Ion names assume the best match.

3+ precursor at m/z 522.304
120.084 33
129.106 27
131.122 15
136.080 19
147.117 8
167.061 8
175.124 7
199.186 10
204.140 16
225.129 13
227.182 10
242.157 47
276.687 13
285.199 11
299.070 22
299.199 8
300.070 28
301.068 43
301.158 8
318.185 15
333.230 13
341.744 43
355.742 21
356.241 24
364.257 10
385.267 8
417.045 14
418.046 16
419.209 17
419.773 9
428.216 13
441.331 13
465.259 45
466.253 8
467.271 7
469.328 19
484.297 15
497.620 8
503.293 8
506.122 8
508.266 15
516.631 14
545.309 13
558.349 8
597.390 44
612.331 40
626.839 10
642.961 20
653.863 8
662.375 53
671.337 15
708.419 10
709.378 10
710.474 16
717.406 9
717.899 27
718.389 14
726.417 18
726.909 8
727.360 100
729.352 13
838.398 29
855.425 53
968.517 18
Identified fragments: -
Top hit: unknown

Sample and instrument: The sample was taken from Homo sapiens. Fragmentation: HCD.